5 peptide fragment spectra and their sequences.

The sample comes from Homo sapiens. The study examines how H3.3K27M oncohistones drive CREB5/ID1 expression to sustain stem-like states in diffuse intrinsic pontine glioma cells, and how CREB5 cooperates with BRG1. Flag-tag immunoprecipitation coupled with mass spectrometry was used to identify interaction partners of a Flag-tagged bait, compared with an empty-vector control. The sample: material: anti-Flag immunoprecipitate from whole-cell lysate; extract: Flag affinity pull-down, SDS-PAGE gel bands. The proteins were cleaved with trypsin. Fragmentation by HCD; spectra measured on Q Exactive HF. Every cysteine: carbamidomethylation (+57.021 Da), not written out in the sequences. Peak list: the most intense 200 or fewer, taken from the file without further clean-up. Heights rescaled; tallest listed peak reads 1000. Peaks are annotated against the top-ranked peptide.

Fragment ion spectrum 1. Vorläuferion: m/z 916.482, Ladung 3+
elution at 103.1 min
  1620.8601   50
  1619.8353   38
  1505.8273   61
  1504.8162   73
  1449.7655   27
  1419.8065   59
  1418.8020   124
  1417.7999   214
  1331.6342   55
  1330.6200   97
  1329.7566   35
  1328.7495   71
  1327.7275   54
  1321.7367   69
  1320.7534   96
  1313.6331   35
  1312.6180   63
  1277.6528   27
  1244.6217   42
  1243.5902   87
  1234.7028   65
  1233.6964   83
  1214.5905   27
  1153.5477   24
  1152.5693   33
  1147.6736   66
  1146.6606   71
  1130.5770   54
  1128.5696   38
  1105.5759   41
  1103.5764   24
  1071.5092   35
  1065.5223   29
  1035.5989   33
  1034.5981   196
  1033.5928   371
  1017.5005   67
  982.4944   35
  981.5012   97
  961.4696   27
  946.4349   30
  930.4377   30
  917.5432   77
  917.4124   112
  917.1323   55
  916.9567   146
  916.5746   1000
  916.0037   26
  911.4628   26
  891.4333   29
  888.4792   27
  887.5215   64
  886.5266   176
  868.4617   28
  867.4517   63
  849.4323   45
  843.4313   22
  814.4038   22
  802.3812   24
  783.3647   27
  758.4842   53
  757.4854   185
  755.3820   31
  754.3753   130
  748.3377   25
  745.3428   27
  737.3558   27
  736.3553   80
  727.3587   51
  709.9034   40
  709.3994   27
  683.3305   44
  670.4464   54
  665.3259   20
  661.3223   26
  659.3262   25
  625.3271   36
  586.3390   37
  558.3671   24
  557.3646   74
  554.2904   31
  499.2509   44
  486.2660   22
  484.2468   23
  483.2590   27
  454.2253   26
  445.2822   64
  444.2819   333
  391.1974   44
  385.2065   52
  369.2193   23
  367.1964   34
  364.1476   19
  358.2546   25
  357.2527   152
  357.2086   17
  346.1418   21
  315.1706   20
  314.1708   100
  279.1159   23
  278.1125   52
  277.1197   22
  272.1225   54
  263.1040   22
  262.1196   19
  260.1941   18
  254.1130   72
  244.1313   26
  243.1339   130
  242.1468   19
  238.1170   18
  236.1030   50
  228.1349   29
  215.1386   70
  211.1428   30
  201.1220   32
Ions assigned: int. SL = 201.1220, int. PI = 211.1428, a(2) = 215.1386, int. LN = 228.1349, b(2) = 243.1339, int. EAA-H2O = 254.1130, y(2) = 260.1941, int. NF = 262.1196, int. FD = 263.1040, int. EAA = 272.1225, int. FE = 277.1197, b(3) = 314.1708, int. FES-H2O = 346.1418, y(3) = 357.2527, y(3) M+1 = 358.2546, int. FES = 364.1476, b(4)-H2O = 367.1964, b(4) = 385.2065, y(4) = 444.2819, y(4) M+1 = 445.2822, int. PSALN = 483.2590, b(6) = 499.2509, y(5) = 557.3646, y(5) M+1 = 558.3671, int. PSSLFE = 661.3223, b(8)-H2O = 665.3259, y(6) = 670.4464, b(8) = 683.3305, y(13)++ = 709.3994, y(13)++ M+1 = 709.9034, b(9)-H2O = 736.3553, b(9)-H2O M+1 = 737.3558, b(9) = 754.3753, b(9) M+1 = 755.3820, y(7) = 757.4854, y(7) M+1 = 758.4842, b(10)-H2O = 849.4323, b(10) = 867.4517, b(10) M+1 = 868.4617, y(8) = 886.5266, b(11) = 981.5012, y(9) = 1033.5928, y(9) M+1 = 1034.5981, y(9) M+2 = 1035.5989, b(12) = 1128.5696, y(10) = 1146.6606, y(10) M+1 = 1147.6736, y(11) = 1233.6964, y(11) M+1 = 1234.7028, b(13) = 1243.5902, y(25)-NH3++ = 1244.6217, b(14)-H2O = 1312.6180, y(12) = 1320.7534, b(14) = 1330.6200, b(14) M+1 = 1331.6342, y(13) = 1417.7999, y(13) M+1 = 1418.8020, y(13) M+2 = 1419.8065, y(14) = 1504.8162, y(14) M+1 = 1505.8273, y(15) = 1619.8353
Best match: LEAAGGPSALNFDSPSSLFESLISPIK, 99%
Explained intensity: 60%
Species: Homo sapiens
Order taken from the database: L1-E2, P7-S8, I26-K27

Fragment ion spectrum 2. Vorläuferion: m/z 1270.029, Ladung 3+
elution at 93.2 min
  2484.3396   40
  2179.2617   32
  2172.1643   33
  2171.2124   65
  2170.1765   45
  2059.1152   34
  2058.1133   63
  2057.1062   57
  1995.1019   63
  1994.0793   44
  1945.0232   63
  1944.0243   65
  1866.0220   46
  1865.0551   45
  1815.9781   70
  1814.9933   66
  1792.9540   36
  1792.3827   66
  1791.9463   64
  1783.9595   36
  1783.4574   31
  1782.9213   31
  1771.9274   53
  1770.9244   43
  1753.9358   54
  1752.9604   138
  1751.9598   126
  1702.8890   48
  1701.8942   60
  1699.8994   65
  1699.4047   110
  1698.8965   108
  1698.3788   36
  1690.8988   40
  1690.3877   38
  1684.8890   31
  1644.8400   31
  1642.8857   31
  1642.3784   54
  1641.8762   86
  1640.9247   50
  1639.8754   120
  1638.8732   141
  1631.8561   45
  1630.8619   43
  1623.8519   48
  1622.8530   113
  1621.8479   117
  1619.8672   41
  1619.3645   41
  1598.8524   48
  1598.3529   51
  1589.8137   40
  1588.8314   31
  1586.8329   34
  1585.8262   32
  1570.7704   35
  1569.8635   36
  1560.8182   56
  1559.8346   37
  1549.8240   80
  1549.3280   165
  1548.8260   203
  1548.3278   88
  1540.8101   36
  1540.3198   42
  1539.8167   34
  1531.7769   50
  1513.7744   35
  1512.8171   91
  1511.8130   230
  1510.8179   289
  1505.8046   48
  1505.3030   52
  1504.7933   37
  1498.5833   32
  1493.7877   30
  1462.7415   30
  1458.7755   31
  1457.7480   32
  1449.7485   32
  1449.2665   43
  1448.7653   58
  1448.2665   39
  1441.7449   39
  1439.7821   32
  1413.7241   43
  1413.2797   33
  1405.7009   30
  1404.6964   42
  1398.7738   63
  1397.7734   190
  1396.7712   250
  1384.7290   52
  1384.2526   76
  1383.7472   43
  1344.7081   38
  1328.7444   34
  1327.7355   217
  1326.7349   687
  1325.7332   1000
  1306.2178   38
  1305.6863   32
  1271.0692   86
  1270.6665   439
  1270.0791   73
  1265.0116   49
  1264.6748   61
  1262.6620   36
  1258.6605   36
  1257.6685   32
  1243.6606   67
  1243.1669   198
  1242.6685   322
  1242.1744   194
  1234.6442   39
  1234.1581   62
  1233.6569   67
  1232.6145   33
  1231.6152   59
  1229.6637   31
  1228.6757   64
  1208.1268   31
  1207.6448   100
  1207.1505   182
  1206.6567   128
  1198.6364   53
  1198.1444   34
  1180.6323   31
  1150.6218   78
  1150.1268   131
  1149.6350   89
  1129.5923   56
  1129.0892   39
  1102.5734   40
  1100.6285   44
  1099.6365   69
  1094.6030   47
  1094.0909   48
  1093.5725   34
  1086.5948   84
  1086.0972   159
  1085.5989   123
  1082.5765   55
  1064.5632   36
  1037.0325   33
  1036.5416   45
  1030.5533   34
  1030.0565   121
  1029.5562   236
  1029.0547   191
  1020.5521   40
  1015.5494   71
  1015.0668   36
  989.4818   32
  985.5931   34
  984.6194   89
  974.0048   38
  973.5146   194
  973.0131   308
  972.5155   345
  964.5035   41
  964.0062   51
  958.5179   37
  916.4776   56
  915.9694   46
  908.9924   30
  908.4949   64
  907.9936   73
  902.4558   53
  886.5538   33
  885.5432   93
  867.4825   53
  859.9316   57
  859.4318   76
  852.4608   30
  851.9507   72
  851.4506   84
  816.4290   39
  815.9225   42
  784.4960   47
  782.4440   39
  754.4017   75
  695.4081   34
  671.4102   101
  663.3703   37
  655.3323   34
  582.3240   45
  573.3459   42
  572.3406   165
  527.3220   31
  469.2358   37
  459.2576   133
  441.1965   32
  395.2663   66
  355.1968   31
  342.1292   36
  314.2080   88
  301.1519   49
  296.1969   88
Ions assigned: b(3)-H2O = 296.1969, int. SVN = 301.1519, b(3) = 314.2080, int. PED = 342.1292, y(3)-NH3 = 355.1968, b(4)-H2O = 395.2663, int. PEDV = 441.1965, y(4) = 459.2576, b(5) = 527.3220, y(5) = 572.3406, y(5) M+1 = 573.3459, int. PEDVTL = 655.3323, y(12)++ = 663.3703, y(6) = 671.4102, b(7)-H2O = 695.4081, b(8)-H2O = 782.4440, y(7) = 784.4960, b(17)++ = 851.4506, b(17)++ M+1 = 851.9507, y(16)-H2O++ = 867.4825, y(8) = 885.5432, y(8) M+1 = 886.5538, b(18)++ = 907.9936, b(18)++ M+1 = 908.4949, b(18)++ M+2 = 908.9924, b(19)-NH3++ = 964.0062, b(19)-NH3++ M+1 = 964.5035, b(19)++ = 972.5155, b(19)++ M+1 = 973.0131, b(19)++ M+2 = 973.5146, y(9) = 984.6194, b(20)-NH3++ = 1020.5521, b(20)++ = 1029.0547, b(20)++ M+1 = 1029.5562, b(20)++ M+2 = 1030.0565, b(20)++ M+3 = 1030.5533, b(11)-NH3 = 1082.5765, b(21)++ = 1085.5989, b(21)++ M+1 = 1086.0972, b(21)++ M+2 = 1086.5948, y(10) = 1099.6365, b(22)++ = 1149.6350, b(22)++ M+1 = 1150.1268, b(22)++ M+2 = 1150.6218, b(23)-NH3++ = 1198.1444, b(23)-NH3++ M+1 = 1198.6364, b(23)++ = 1206.6567, b(23)++ M+1 = 1207.1505, b(23)++ M+2 = 1207.6448, y(11) = 1228.6757, b(24)-NH3++ = 1233.6569, b(24)-NH3++ M+1 = 1234.1581, b(24)++ = 1242.1744, b(24)++ M+1 = 1242.6685, b(24)++ M+2 = 1243.1669, b(24)++ M+3 = 1243.6606, y(12) = 1325.7332, y(12) M+1 = 1326.7349, y(12) M+2 = 1327.7355, y(12) M+3 = 1328.7444, y(26)++ = 1383.7472, y(26)++ M+1 = 1384.2526, y(13) = 1396.7712, y(13) M+1 = 1397.7734, y(13) M+2 = 1398.7738, y(27)++ = 1448.2665, y(27)++ M+1 = 1448.7653, y(27)++ M+2 = 1449.2665, y(14)-NH3 = 1493.7877, y(14) = 1510.8179, y(14) M+1 = 1511.8130, y(14) M+2 = 1512.8171, y(29)-NH3++ = 1539.8167, y(29)-NH3++ M+1 = 1540.3198, y(29)-NH3++ M+2 = 1540.8101, y(29)++ = 1548.3278, y(29)++ M+1 = 1548.8260, y(29)++ M+2 = 1549.3280, y(29)++ M+3 = 1549.8240, b(15) = 1559.8346, b(30)-NH3++ = 1560.8182, y(15)-NH3 = 1621.8479, y(15)-NH3 M+1 = 1622.8530, y(15)-NH3 M+2 = 1623.8519, b(16) = 1630.8619, b(16) M+1 = 1631.8561, y(15) = 1638.8732, y(15) M+1 = 1639.8754, b(17) = 1701.8942, b(17) M+1 = 1702.8890, y(16) = 1751.9598, y(16) M+1 = 1752.9604, b(18) = 1814.9933, y(17) = 1865.0551, b(19) = 1944.0243, b(19) M+1 = 1945.0232, y(18) = 1994.0793, b(20) = 2057.1062, b(20) M+1 = 2058.1133, b(20) M+2 = 2059.1152, b(21) = 2170.1765
Best match: LISVNSVSLEGVSHHAAIEILQNAPEDVTLVISQPK, 99%
Explained intensity: 69%
Species: Homo sapiens
Order taken from the database: L1-S3, V4-N5, S6-V7, S8-L9, G11-H15, S33-K36

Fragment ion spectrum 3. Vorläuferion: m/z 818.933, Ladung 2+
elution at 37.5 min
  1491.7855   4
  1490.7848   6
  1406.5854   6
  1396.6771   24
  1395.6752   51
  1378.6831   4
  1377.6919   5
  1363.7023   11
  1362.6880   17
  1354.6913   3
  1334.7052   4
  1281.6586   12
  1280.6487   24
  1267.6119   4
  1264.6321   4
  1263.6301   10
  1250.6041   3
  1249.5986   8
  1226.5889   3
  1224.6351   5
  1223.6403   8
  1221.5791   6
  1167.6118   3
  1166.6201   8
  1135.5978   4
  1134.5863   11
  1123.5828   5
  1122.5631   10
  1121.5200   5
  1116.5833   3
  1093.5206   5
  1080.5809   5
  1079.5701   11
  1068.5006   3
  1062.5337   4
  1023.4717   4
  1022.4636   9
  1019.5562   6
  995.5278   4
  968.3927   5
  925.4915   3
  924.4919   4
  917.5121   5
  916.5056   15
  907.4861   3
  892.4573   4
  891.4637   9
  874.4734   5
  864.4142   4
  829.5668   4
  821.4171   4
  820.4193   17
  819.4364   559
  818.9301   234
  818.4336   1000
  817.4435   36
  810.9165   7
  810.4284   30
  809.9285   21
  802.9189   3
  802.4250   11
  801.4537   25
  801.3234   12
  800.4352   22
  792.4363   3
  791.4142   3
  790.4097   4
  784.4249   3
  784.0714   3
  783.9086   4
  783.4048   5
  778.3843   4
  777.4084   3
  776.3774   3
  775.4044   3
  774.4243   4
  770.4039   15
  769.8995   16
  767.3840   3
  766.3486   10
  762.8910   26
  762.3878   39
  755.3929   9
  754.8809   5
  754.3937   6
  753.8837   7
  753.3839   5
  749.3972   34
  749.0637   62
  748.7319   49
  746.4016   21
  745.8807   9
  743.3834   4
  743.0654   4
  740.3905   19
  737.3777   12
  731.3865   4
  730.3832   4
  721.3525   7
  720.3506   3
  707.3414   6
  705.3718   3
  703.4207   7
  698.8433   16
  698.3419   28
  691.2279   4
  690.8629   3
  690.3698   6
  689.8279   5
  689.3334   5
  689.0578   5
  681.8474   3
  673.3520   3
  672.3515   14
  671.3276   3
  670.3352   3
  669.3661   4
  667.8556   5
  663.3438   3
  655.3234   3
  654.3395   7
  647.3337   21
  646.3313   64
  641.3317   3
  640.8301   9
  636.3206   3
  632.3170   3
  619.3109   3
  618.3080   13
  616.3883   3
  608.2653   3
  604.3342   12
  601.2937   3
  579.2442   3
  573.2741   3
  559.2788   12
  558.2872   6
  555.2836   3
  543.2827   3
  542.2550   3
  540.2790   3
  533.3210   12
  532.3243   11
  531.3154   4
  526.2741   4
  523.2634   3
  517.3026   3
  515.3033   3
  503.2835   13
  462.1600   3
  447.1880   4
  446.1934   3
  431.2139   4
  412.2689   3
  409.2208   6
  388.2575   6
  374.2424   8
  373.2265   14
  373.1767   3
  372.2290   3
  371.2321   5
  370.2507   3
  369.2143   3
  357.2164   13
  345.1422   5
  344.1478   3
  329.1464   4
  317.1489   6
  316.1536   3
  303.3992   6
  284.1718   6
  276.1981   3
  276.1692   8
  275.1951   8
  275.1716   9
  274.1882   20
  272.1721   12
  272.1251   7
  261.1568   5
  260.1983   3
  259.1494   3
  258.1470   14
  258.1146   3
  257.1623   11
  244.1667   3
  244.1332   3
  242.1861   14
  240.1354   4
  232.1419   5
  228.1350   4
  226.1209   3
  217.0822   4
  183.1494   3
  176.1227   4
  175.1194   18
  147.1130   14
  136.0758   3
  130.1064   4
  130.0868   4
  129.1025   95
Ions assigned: y(1)-H2O = 129.1025, y(1)-NH3 = 130.0868, y(1)-H2O M+1 = 130.1064, imm. Y = 136.0758, y(1) = 147.1130, b(2) = 242.1861, y(2)-H2O = 257.1623, y(2)-NH3 = 258.1470, y(2)-NH3 M+1 = 259.1494, y(2) = 275.1716, int. DEV = 344.1478, b(3) = 357.2164, y(3) = 374.2424, y(7)++ = 409.2208, y(4) = 503.2835, b(6)-H2O = 540.2790, b(6) = 558.2872, b(11)-NH3++ = 559.2788, y(5)-NH3 = 601.2937, y(5) = 618.3080, y(5) M+1 = 619.3109, b(12)++ = 632.3170, y(12)++ = 640.8301, y(12)++ M+1 = 641.3317, b(13)++ = 681.8474, y(13)-H2O++ = 689.3334, y(13)++ = 698.3419, y(13)++ M+1 = 698.8433, b(7) = 721.3525, b(14)-NH3++ = 737.3777, b(14)++ = 745.8807, y(6) = 746.4016, y(14)-H2O++ = 753.3839, y(14)-NH3++ = 753.8837, y(14)++ = 762.3878, y(14)++ M+1 = 762.8910, b(8)-H2O = 802.4250, precursor-H2O++ = 809.9285, precursor-NH3++ = 810.4284, precursor++ = 818.9301, b(9) = 891.4637, y(8) = 916.5056, y(8) M+1 = 917.5121, b(10) = 1019.5562, y(9)-NH3 = 1062.5337, y(9) = 1079.5701, y(9) M+1 = 1080.5809, b(11)-H2O = 1116.5833, b(11) = 1134.5863, b(11) M+1 = 1135.5978, y(10) = 1166.6201, y(11) = 1223.6403, y(11) M+1 = 1224.6351, b(12) = 1263.6301, b(12) M+1 = 1264.6321, y(12) = 1280.6487, y(12) M+1 = 1281.6586, a(13) = 1334.7052, b(13) = 1362.6880, b(13) M+1 = 1363.7023, y(13)-H2O = 1377.6919, y(13) = 1395.6752, y(13) M+1 = 1396.6771
Best match: IKDGGSYVAKDEVQK, 99%
Explained intensity: 28%
Species: Homo sapiens
Order taken from the database: none

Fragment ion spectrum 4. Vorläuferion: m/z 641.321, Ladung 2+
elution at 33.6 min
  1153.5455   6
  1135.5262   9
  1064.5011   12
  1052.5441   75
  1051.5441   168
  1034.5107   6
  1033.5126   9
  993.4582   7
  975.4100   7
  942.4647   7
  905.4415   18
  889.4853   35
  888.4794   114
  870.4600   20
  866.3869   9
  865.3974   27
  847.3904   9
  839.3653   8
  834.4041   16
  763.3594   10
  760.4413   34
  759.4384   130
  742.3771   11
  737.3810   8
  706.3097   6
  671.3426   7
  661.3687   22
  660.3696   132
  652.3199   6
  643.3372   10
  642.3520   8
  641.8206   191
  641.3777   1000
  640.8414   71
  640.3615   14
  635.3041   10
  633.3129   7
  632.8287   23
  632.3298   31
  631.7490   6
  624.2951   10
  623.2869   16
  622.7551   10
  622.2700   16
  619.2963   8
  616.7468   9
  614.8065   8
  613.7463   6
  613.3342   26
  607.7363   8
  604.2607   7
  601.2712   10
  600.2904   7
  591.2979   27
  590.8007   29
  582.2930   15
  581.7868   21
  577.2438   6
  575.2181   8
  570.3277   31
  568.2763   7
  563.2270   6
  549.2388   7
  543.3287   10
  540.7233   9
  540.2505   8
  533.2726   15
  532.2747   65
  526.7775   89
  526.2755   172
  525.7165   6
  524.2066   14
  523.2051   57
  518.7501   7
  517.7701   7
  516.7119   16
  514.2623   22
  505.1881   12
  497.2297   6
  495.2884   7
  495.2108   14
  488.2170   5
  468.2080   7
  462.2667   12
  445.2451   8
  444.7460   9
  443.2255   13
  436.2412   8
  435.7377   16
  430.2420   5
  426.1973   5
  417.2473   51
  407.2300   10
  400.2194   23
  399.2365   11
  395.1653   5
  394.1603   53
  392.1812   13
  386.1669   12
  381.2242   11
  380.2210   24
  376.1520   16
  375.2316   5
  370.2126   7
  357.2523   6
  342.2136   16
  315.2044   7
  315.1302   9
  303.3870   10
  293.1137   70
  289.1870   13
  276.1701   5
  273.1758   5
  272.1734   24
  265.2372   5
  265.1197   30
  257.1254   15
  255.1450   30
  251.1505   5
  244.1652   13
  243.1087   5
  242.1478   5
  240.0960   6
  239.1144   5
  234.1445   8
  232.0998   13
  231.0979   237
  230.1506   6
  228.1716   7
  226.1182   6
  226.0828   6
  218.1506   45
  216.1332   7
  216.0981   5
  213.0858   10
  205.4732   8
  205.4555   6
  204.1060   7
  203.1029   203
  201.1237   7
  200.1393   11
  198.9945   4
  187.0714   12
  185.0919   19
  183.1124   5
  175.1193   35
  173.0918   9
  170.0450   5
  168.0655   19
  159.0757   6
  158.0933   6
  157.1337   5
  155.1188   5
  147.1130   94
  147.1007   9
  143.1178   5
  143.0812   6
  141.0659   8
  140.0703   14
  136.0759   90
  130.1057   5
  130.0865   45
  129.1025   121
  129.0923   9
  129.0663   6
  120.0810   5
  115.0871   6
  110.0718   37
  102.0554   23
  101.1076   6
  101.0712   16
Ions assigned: imm. Q = 101.0712, imm. K = 101.1076, imm. E = 102.0554, int. AA-CO = 115.0871, y(1)-H2O = 129.1025, y(1)-NH3 = 130.0865, y(1)-H2O M+1 = 130.1057, imm. Y = 136.0759, int. AA = 143.0812, y(1) = 147.1130, y(2)-H2O = 200.1393, y(2)-NH3 = 201.1237, a(2) = 203.1029, a(2) M+1 = 204.1060, b(2)-H2O = 213.0858, y(2) = 218.1506, int. VK = 228.1716, b(2) = 231.0979, b(2) M+1 = 232.0998, int. EY-CO = 265.1197, y(3) = 289.1870, int. EY = 293.1137, int. DQA = 315.1302, b(3)-H2O = 376.1520, y(7)++ = 380.2210, int. DQAA = 386.1669, int. YEV = 392.1812, b(3) = 394.1603, b(3) M+1 = 395.1653, y(4)-H2O = 399.2365, y(4)-NH3 = 400.2194, y(4) = 417.2473, y(8)-H2O++ = 435.7377, y(8)-H2O++ M+1 = 436.2412, int. KDQA = 443.2255, y(8)++ = 444.7460, y(8)++ M+1 = 445.2451, a(4) = 495.2108, b(8)++ = 497.2297, b(4)-H2O = 505.1881, y(5)-H2O = 514.2623, b(4) = 523.2051, b(4) M+1 = 524.2066, y(9)++ = 526.2755, y(9)++ M+1 = 526.7775, y(5) = 532.2747, b(10)++ = 568.2763, y(10)-H2O++ = 581.7868, y(10)-H2O++ M+1 = 582.2930, y(10)++ = 590.8007, y(10)++ M+1 = 591.2979, b(5)-H2O = 604.2607, b(5) = 622.2700, y(6)-NH3 = 643.3372, y(6) = 660.3696, y(6) M+1 = 661.3687, y(7) = 759.4384, y(7) M+1 = 760.4413, b(7)-H2O = 847.3904, b(7) = 865.3974, y(8)-H2O = 870.4600, y(8) = 888.4794, y(8) M+1 = 889.4853, b(8) = 993.4582, y(9) = 1051.5441, y(9) M+1 = 1052.5441, b(9) = 1064.5011, b(10) = 1135.5262
Best match: TEYEVKDQAAK, 99%
Explained intensity: 55%
Species: Homo sapiens
Order taken from the database: none

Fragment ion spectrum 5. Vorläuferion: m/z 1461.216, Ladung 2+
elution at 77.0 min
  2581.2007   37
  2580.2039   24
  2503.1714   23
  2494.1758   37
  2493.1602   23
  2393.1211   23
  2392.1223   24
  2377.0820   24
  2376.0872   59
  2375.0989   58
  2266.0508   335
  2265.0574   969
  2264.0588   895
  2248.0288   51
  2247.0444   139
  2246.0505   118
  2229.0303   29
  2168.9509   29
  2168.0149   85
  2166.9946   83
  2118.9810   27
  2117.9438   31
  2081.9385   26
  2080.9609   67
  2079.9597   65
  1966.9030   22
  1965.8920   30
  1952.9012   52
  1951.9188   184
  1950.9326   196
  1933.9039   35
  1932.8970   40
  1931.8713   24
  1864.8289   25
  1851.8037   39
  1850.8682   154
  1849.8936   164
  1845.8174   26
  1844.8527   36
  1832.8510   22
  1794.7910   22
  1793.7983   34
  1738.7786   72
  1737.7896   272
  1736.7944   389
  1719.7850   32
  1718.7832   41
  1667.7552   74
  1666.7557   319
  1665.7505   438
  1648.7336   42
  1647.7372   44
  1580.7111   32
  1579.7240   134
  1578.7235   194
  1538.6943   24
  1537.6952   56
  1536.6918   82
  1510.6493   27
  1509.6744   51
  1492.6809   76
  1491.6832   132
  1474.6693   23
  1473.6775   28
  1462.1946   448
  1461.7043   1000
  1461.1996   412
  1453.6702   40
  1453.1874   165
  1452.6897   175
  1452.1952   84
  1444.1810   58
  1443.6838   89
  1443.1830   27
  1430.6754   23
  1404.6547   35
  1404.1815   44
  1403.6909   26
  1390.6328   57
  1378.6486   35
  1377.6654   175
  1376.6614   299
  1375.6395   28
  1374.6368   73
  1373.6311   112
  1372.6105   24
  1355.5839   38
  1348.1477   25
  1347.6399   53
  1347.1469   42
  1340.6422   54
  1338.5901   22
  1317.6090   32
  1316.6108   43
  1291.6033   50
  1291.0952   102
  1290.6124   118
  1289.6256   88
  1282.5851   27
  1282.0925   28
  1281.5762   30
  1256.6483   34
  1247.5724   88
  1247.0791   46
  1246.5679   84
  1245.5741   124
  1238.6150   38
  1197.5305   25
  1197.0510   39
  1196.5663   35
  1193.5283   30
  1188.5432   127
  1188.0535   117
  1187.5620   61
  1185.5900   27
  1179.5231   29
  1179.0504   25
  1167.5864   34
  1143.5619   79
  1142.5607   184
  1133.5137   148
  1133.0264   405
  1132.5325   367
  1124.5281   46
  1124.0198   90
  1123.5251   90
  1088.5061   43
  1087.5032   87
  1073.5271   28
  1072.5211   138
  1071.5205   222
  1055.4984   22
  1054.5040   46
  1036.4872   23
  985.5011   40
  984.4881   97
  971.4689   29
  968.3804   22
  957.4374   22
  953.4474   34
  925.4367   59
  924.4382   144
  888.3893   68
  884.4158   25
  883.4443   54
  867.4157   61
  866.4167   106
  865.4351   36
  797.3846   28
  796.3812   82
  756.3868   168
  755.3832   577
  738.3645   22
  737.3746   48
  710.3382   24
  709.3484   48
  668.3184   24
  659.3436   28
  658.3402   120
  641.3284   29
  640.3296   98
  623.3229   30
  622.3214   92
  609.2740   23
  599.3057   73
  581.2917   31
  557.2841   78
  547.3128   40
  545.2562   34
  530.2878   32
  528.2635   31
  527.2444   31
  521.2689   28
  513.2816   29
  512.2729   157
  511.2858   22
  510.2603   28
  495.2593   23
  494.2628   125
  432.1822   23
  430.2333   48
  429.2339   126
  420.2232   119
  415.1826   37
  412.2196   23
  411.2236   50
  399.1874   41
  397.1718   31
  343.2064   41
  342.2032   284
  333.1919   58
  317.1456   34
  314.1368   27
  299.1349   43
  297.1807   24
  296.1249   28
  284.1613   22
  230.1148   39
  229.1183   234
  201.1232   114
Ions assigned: a(2) = 201.1232, b(2) = 229.1183, int. TQ = 230.1148, int. PSE-H2O = 296.1249, int. STQ-H2O = 299.1349, int. PSE = 314.1368, int. STQ = 317.1456, y(2) = 333.1919, b(3) = 342.2032, b(3) M+1 = 343.2064, b(4)-H2O = 411.2236, int. PSET = 415.1826, y(3) = 420.2232, b(4) = 429.2339, int. LSTQ = 430.2333, b(5)-H2O = 512.2729, int. PSETL = 528.2635, b(5) = 530.2878, y(4) = 557.2841, int. PSETLA = 599.3057, b(6)-H2O = 640.3296, b(6)-H2O M+1 = 641.3284, b(6) = 658.3402, b(6) M+1 = 659.3436, b(7)-H2O = 737.3746, b(7)-NH3 = 738.3645, b(7) = 755.3832, b(7) M+1 = 756.3868, y(7)-H2O = 865.4351, y(7)-NH3 = 866.4167, y(7)-NH3 M+1 = 867.4157, y(7) = 883.4443, b(9)-H2O = 953.4474, b(9) = 971.4689, y(8) = 984.4881, b(10)-H2O = 1054.5040, b(10)-H2O M+1 = 1055.4984, y(9) = 1071.5205, y(9) M+1 = 1072.5211, y(9) M+2 = 1073.5271, y(21)-H2O++ = 1123.5251, y(21)-H2O++ M+1 = 1124.0198, y(21)-H2O++ M+2 = 1124.5281, y(21)++ = 1132.5325, y(21)++ M+1 = 1133.0264, y(10) = 1142.5607, y(10) M+1 = 1143.5619, b(11)-H2O = 1167.5864, b(11) = 1185.5900, y(22)-H2O++ = 1187.5620, y(22)-NH3++ = 1188.0535, y(22)++ = 1196.5663, b(12)-H2O = 1238.6150, b(12) = 1256.6483, y(24)-H2O++ = 1281.5762, y(11) = 1289.6256, y(24)++ = 1290.6124, y(25)++ = 1347.1469, y(25)++ M+1 = 1347.6399, y(25)++ M+2 = 1348.1477, y(12) = 1376.6614, y(12) M+1 = 1377.6654, y(26)++ = 1403.6909, y(26)++ M+1 = 1404.1815, precursor-H2O++ = 1452.1952, precursor-NH3++ = 1452.6897, precursor-NH3++ M+1 = 1453.1874, precursor++ = 1461.1996, precursor++ M+1 = 1461.7043, precursor++ M+2 = 1462.1946, y(13)-H2O = 1473.6775, y(13)-H2O M+1 = 1474.6693, y(13) = 1491.6832, y(13) M+1 = 1492.6809, y(14) = 1578.7235, y(14) M+1 = 1579.7240, y(15)-H2O = 1647.7372, y(15)-H2O M+1 = 1648.7336, y(15) = 1665.7505, y(15) M+1 = 1666.7557, y(15) M+2 = 1667.7552, y(16)-H2O = 1718.7832, y(16)-H2O M+1 = 1719.7850, y(16) = 1736.7944, y(16) M+1 = 1737.7896, y(16) M+2 = 1738.7786, b(18)-H2O = 1832.8510, y(17) = 1849.8936, b(18) = 1850.8682, y(18)-H2O = 1932.8970, y(18)-H2O M+1 = 1933.9039, y(18) = 1950.9326, y(19) = 2079.9597, y(19) M+1 = 2080.9609, b(21) = 2166.9946, b(21) M+1 = 2168.0149, b(22)-H2O = 2246.0505, b(22)-H2O M+1 = 2247.0444, b(22)-H2O M+2 = 2248.0288, b(22) = 2264.0588, b(22) M+1 = 2265.0574, b(22) M+2 = 2266.0508, y(22)-NH3 = 2375.0989, y(22)-NH3 M+1 = 2376.0872, y(22)-NH3 M+2 = 2377.0820, y(22) = 2392.1223, y(22) M+1 = 2393.1211, y(23) = 2493.1602, y(23) M+1 = 2494.1758, y(24) = 2580.2039, y(24) M+1 = 2581.2007
Best match: DLLSTQPSETLASSDSFASTQPTHSWK, 90%
Explained intensity: 78%
Species: Homo sapiens
Order taken from the database: W26-K27